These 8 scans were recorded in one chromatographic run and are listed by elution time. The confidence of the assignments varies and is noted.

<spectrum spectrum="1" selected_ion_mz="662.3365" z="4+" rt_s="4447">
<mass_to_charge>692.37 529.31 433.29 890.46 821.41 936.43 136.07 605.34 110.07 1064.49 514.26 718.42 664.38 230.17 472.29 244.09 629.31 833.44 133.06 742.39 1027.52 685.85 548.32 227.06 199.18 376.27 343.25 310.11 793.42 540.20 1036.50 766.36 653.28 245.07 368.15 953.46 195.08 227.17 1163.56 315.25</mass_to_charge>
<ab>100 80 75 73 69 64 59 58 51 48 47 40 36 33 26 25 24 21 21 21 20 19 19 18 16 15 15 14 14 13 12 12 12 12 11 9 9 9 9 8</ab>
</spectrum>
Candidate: (+229.16)-IEGYEDQVLITEHGDLGN(+0.98)GK(+229.16)
Confidence: 99%
PTMs: a TMT 6/10/11-plex tag on the N-terminus, deamidation on N18 and a TMT 6/10/11-plex tag on K20
Explained intensity: 95%
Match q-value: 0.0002
Assigned peaks: b4 692.37, b3 529.31, y2 433.29, y7 890.46, b5 821.41, b6 936.43, immonium Y 136.07, y4 605.34, immonium H 110.07, b7 1064.49, y8++ 514.26, y5 718.42, a4 664.38, whole tag 230.17, b2 472.29, int. DQ 244.09, y10++ 629.31, y6 833.44, y12++ 742.39, y8 1027.52, y11++ 685.85, y3 548.32, int. ED-H2O 227.06, int. LI-CO 199.18, y1 376.27, b1 343.25, int. HGD 310.11, a5 793.42, a7 1036.50, int. ED 245.07, int. TEH 368.15, int. HG 195.08, int. LI 227.17, b8 1163.56, a1 315.25

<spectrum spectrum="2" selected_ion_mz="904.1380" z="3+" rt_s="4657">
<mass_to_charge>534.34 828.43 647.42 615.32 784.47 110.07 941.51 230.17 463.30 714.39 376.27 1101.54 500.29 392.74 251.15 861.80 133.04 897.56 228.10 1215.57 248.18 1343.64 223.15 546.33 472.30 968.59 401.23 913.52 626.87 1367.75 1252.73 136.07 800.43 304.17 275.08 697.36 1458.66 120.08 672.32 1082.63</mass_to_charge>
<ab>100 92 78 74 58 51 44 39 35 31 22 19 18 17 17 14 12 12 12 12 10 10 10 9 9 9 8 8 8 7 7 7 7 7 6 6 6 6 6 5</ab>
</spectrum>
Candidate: (+229.16)-NGVDVNIC(+57.02)NQN(+0.98)GLNALHLASK(+229.16)
Confidence: 90%
PTMs: a TMT 6/10/11-plex tag on the N-terminus, carbamidomethylation on C8, deamidation on N11 and a TMT 6/10/11-plex tag on K21
Explained intensity: 92%
Assigned peaks: y3 534.34, b6 828.43, y4 647.42, b4 615.32, y5 784.47, immonium H 110.07, b7 941.51, whole tag 230.17, y2 463.30, b5 714.39, y1 376.27, b8 1101.54, b3 500.29, y5++ 392.74, int. LH 251.15, immonium C(cam) 133.04, y6 897.56, b9 1215.57, b10 1343.64, int. LH-CO 223.15, a3 472.30, y7 968.59, b2 401.23, a7 913.52, y10++ 626.87, y11 1367.75, y10 1252.73, a6 800.43, int. C(+57.02)N 275.08, b5-NH3 697.36, b11 1458.66, y8 1082.63

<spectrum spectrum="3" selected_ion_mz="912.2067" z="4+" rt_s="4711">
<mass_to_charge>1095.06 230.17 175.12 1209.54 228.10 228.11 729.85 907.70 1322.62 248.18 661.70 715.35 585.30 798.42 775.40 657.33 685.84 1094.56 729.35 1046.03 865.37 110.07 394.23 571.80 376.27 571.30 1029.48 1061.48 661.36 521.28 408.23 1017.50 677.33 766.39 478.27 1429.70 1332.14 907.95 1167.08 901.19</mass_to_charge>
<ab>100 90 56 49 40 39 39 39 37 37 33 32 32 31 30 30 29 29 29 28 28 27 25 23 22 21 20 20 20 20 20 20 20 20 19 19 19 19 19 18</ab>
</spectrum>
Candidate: (+229.16)-SRSPGTPAGEGSGSPPK(+229.16)WQIGEQEFEALMR at M+1
Confidence: 90%
PTMs: a TMT 6/10/11-plex tag on the N-terminus and a TMT 6/10/11-plex tag on K17
Explained intensity: 53%
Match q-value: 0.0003
Assigned peaks: y16++ isotope 1095.06, whole tag 230.17, y1 175.12, y10 1209.54, b14++ isotope 729.85, parent-NH3++++ 907.70, y11 1322.62, b10++ 585.30, b6-NH3 798.42, b12++ 657.33, b13++ 685.84, y16++ 1094.56, b14++ 729.35, y15++ 1046.03, b6++ 408.23, parent-NH3++++ isotope 907.95

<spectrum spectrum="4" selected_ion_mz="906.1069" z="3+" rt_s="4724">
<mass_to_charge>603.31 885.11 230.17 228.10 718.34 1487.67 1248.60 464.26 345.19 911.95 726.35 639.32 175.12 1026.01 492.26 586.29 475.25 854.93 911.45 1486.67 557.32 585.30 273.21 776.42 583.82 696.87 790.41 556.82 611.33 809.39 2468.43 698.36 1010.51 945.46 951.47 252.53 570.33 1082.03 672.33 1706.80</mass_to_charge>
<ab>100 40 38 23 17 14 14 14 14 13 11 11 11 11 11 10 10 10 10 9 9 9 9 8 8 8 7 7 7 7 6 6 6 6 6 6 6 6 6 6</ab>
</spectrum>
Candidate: (+229.16)-DFFSM(+15.99)K(+229.16)PEWENLN(+0.98)QSNVR
Confidence: 99%
PTMs: a TMT 6/10/11-plex tag on the N-terminus, oxidation on M5, a TMT 6/10/11-plex tag on K6 and deamidation on N13
Explained intensity: 58%
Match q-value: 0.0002
Assigned peaks: y5 603.31, whole tag 230.17, y6 718.34, y12 isotope 1487.67, a2 464.26, b1 345.19, b4 726.35, b3 639.32, y1 175.12, b2 492.26, y5-NH3 586.29, y4 475.25, y12 1486.67, y5-H2O 585.30, a3 611.33, b5-CH4SO 809.39, a4 698.36, y8 945.46

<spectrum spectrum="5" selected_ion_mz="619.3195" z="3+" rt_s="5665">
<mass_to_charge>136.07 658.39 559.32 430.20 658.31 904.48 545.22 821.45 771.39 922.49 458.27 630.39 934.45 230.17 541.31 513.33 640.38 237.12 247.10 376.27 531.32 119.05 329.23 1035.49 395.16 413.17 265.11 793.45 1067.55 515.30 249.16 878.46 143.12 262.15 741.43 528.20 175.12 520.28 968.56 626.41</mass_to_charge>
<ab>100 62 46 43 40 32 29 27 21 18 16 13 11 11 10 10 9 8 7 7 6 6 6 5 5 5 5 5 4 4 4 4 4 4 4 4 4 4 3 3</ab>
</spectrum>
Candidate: (+229.16)-VETVYTYLLDGE(-18.01)SR
Confidence: 70%
Other candidates: (+229.16)-VETVYTYLLDGES(-18.01)R, probability 20%
These differ only in where the modification sits.
Assigned peaks, assuming the first: immonium Y 136.07, b4 658.39, b3 559.32, y4 430.20, y6 658.31, b6-H2O 904.48, y5 545.22, b5 821.45, y7 771.39, b6 922.49, b2 458.27, a4 630.39, y8 934.45, whole tag 230.17, b3-H2O 541.31, b4-H2O 640.38, int. YT-CO 237.12, int. YT-H2O 247.10, a3 531.32, b1 329.23, y9 1035.49, y4-NH3 413.17, int. YT 265.11, a5 793.45, b7-H2O 1067.55, y2 262.15, y5-NH3 528.20, y1 175.12

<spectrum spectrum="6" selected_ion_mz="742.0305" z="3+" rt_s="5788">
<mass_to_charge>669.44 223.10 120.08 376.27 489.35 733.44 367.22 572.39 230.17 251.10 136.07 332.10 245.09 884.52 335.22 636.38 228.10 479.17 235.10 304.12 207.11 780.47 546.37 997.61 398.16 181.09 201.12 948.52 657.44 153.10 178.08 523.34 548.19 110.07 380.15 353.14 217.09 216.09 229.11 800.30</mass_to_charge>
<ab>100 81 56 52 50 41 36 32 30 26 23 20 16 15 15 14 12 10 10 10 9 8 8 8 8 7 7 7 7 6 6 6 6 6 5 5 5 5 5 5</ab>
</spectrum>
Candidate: SYFSSFTDDIISQPM(+15.99)LK(+229.16)
Confidence: 90%
PTMs: oxidation on M15 and a TMT 6/10/11-plex tag on K17
Explained intensity: 88%
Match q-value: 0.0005
Assigned peaks: y4-CH4SO 669.44, a2 223.10, immonium F 120.08, y1 376.27, y2 489.35, y4 733.44, y4++ 367.22, y3-CH4SO 572.39, whole tag 230.17, b2 251.10, immonium Y 136.07, int. TDD 332.10, int. PM(+15.99) 245.09, y6-CH4SO 884.52, y4-CH4SO++ 335.22, y3 636.38, int. FTDD 479.17, int. FS 235.10, int. FS-CO 207.11, y7-CH4SO 997.61, b3 398.16, int. IS 201.12, y6 948.52, b3-H2O 380.15, int. FS-H2O 217.09, int. SQ 216.09, int. DI 229.11

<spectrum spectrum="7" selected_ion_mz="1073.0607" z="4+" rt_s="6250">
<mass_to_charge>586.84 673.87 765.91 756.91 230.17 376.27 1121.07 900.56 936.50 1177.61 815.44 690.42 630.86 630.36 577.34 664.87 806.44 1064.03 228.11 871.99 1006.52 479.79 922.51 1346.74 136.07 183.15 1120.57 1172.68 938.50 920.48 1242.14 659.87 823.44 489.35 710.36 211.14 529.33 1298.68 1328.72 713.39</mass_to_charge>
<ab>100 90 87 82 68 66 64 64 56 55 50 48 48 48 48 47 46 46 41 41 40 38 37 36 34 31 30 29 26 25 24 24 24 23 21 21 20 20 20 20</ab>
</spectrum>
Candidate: (+229.16)-K(+229.16)EIEVDSSPSVLEILDTAGTEQFASM(+15.99)RDLYIK(+229.16) at M+1
Confidence: 80%
Other candidates: (+229.16)-K(+229.16)EIEVDSSPSVLEILDTAGTEQ(+0.98)FASM(+15.99)RDLYIK(+229.16), probability 5%
A deamidated peptide is hard to tell from a heavier isotope of the unmodified one.
Assigned peaks, assuming the first: b6++ 586.84, b8++ 673.87, b10++ 765.91, b10-H2O++ 756.91, whole tag 230.17, y1 376.27, b13++ 936.50, b11++ 815.44, b7++ isotope 630.86, b7++ 630.36, b8-H2O++ 664.87, b11-H2O++ 806.44, b12++ 871.99, b4++ 479.79, b8 1346.74, immonium Y 136.07, b6 1172.68, y2 489.35, b5++ 529.33, b8-H2O 1328.72, b9-H2O++ 713.39

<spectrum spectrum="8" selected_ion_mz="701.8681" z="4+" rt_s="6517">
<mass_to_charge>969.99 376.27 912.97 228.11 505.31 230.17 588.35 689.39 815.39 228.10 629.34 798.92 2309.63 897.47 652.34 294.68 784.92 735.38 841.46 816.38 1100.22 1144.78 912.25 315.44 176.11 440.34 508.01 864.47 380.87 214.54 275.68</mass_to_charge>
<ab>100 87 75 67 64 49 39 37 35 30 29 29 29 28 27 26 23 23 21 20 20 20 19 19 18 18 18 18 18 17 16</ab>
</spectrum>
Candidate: (+229.16)-QGVDADIN(+0.98)GLRQVLDNLTM(+15.99)EK(+229.16)
Confidence: 75%
Assigned peaks: b16++ 969.99, y1 376.27, b15++ 912.97, y2 505.31, whole tag 230.17, y3-CH4SO 588.35, y4-CH4SO 689.39, b6 815.39, b4 629.34, b13++ 798.92, y3 652.34, y4-H2O 735.38

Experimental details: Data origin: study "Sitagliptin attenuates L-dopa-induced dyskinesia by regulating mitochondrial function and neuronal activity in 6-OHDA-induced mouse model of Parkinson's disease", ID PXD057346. Sample species: Mus musculus. Recorded for this sample: run type: fraction series; material: striatum; mixed conditions: vehicle + L-dopa and sitagliptin + L-dopa; fraction: fraction 03. The sample was digested using trypsin. The peptide ions were fragmented by HCD; the mass spectrometer was Orbitrap Exploris 240.